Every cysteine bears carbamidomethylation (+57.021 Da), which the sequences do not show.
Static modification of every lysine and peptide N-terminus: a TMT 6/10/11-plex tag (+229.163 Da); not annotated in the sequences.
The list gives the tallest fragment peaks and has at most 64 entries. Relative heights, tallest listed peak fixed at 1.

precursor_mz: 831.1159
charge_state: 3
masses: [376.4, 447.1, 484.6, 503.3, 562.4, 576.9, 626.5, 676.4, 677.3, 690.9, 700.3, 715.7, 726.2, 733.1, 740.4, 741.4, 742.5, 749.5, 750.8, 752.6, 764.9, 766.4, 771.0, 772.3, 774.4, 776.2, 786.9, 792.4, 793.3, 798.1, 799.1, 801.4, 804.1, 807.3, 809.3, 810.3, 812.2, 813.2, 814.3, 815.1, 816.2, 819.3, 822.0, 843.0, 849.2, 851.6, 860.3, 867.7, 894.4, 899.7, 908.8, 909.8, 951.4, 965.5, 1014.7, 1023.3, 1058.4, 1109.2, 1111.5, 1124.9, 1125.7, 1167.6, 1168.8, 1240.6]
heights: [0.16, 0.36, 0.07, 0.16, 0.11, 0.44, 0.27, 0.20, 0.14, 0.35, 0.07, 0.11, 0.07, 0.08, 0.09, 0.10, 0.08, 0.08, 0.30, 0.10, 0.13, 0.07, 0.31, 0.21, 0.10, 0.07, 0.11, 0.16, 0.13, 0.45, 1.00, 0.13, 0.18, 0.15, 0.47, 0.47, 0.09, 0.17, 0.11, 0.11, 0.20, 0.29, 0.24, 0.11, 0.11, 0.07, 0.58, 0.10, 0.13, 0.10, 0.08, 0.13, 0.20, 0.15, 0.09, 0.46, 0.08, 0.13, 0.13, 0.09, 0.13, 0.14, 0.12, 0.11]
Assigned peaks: y1+ +K at 376.4; y2+ +A at 447.1; y3+ +D at 562.4; y4+ +N at 676.4; y5+ +M at 807.3; y6+ +S at 894.4; y7+ +G at 951.4; y8+ +C at 1111.5; y9+ +E at 1240.6; b5++ at 503.3; b6++ +F at 576.9; b7++ +V at 626.5; b8++ +E at 690.9; b9++ +C at 771.0; b10++ +G at 799.1; b11++ +S at 843.0; b12++ +M at 908.8; b13++ +N at 965.5; b14++ +D at 1023.3; b15++ +A at 1058.4
Leading candidate: TKGFLFVECGSMNDAK
Estimated confidence: 0.99
Runners-up: -
PTMs: only the fixed ones; Monoisotopic mass: 2490.3219 Da; Precursor error: +1.6 ppm; Cleavages seen: 11 of 15

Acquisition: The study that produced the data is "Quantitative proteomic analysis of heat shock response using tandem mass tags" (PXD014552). The origin of the sample is Saccharomyces cerevisiae. Sample details: run type: fraction series; method: TMT 2-plex, multinotch SPS-MS3, Orbitrap Fusion; fraction: super-fraction 3. Expect fragment mass errors of up to 0.5 m/z.